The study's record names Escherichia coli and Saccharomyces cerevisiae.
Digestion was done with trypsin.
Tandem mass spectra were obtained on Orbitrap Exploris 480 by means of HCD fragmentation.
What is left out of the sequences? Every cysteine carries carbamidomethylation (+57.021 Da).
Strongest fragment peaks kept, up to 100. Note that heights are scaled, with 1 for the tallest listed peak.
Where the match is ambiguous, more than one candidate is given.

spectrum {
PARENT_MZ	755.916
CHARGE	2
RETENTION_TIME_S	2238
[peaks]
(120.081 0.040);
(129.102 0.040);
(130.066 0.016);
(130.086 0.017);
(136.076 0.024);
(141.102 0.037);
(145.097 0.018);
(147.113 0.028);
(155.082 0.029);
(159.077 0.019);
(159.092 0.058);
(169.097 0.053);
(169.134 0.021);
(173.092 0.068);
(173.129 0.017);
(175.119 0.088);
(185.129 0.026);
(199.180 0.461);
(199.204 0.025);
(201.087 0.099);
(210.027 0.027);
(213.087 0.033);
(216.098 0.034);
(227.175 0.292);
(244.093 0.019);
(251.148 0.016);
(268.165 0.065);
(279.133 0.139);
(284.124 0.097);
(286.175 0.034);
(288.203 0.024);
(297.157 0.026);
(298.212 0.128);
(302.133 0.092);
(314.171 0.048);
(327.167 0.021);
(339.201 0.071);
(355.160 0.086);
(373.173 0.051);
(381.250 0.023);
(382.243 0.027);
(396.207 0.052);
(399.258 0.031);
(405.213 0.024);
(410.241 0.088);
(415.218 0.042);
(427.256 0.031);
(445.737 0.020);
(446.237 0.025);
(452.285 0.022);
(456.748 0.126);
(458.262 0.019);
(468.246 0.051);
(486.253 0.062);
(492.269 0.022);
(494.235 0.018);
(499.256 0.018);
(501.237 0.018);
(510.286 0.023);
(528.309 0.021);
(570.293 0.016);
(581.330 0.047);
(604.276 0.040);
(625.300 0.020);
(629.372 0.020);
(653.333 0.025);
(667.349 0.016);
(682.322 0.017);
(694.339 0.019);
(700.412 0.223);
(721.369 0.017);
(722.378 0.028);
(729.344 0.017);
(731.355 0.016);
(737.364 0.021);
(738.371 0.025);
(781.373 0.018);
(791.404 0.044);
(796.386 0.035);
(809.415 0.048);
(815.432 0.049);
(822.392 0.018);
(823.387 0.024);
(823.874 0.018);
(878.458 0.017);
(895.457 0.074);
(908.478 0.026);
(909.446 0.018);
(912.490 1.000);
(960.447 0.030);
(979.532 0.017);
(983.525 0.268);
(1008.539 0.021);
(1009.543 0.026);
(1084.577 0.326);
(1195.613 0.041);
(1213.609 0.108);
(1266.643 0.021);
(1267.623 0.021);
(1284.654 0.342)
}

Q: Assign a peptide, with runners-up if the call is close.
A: LIAETAPDANNLLR
Confidence in the match: 0.99

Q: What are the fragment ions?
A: y8 = 912.490, a2 = 199.180, y12 = 1284.654, y10 = 1084.577, b2 = 227.175, y9 = 983.525, y6 = 700.412, b3 = 298.212, y8²⁺ = 456.748, y11 = 1213.609, internal-AE = 201.087, internal-APD = 284.124, internal-AET = 302.133, y1 = 175.119, internal-APDA = 355.160, y8-NH3 = 895.457, internal-TA = 173.092, internal-AP = 169.097, internal-AETA = 373.173, y7 = 815.432, internal-IAE = 314.171, b6-H2O = 581.330, internal-IAET = 415.218, y11-H2O = 1195.613, internal-AP-CO = 141.102, internal-PD = 213.087, b4 = 427.256, a4 = 399.258, internal-TA-H2O = 155.082, internal-IA = 185.129, y2 = 288.203, b5-H2O = 510.286, y9²⁺ = 492.269, y12-NH3 = 1267.623, y12-H2O = 1266.643, y5 = 629.372, internal-TA-CO = 145.097

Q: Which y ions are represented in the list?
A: y1, y2, y5, y6, y7, y8, y9, y10, y11 and y12.

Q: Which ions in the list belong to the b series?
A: b2, b3 and b4.

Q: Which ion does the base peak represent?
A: m/z 912.490 = y8; the last 8 residues (PDANNLLR), charge 1+.

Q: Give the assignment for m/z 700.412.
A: At m/z 700.412 the ion is y6, which denotes the last 6 residues (ANNLLR), charge 1+.